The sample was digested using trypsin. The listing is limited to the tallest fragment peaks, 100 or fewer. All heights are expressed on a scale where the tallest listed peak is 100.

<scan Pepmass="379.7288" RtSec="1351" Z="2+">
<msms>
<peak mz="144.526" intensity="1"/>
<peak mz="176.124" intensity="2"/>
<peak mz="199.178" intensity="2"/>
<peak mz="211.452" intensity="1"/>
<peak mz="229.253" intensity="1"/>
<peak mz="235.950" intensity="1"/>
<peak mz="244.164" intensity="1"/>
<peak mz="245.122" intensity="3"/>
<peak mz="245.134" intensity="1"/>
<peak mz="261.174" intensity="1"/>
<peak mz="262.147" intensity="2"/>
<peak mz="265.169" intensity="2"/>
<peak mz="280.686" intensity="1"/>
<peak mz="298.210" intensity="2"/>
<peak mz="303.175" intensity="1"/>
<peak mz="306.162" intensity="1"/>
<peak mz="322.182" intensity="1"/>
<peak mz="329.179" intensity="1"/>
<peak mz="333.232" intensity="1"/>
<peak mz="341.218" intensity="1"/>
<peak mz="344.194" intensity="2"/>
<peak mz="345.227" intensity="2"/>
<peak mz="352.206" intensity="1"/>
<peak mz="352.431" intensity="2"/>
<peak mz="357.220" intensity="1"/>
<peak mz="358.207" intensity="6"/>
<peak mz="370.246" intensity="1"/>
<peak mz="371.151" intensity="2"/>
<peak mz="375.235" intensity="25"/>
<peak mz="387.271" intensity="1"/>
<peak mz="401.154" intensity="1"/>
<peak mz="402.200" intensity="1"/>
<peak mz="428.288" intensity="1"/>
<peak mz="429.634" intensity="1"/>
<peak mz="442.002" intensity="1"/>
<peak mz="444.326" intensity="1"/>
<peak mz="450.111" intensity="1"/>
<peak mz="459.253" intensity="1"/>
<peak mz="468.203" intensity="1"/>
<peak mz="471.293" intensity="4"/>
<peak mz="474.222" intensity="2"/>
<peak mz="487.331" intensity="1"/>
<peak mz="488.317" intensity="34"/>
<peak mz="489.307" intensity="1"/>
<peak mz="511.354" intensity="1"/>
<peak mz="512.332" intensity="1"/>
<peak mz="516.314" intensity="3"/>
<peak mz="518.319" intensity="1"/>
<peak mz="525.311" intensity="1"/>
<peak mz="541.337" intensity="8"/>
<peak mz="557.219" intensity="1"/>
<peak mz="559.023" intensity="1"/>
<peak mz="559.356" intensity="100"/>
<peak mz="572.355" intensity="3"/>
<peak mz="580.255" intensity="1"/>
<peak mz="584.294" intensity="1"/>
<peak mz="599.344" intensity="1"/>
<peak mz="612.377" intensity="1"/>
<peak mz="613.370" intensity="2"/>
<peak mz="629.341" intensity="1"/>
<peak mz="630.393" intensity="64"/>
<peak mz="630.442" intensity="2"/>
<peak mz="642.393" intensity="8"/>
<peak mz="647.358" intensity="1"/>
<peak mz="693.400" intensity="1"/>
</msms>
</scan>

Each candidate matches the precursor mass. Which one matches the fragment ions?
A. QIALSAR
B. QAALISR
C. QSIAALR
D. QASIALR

B: QAALISR. Ion matches (b and y): 1 for A, 4 for B, 2 for C and 2 for D.

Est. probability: 99%
Peak identities: y2-NH3 (245.122), int. ALI (298.210), y3-H2O (357.220), y3-NH3 (358.207), y3 (375.235), y4-NH3 (471.293), y4 (488.317), y5 (559.356), y6-H2O (612.377), y6-NH3 (613.370), y6 (630.393)